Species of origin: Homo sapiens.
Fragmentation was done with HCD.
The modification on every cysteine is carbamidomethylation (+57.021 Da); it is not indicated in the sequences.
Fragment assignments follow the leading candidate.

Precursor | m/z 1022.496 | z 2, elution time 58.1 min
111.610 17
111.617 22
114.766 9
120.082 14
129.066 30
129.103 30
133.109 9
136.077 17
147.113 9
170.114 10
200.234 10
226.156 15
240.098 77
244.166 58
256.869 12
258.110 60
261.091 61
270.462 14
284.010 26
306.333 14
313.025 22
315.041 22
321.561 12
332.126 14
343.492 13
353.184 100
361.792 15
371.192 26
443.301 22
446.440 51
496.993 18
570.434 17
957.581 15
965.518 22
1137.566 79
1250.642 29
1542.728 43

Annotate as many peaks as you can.
y1	147.113
y2	244.166
y4	443.301
y8	965.518
y10	1137.566
y11	1250.642
y13	1542.728
b2	258.110
b3	371.192
y1-H2O	129.103
y2-H2O	226.156
b2-H2O	240.098
b3-H2O	353.184
int. ME	261.091
immonium Y	136.077

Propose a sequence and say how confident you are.
* EQLMEYLGDYMLDAKPK	99%

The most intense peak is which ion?
m/z 353.184 is b3-H2O: the first 3 residues (EQL), charge 1+ after loss of water.

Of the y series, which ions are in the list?
y1, y2, y4, y8, y10, y11 and y13.

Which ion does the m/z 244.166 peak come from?
That's y2 at m/z 244.166, in other words the last 2 residues (PK), charge 1+.

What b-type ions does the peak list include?
b2 and b3.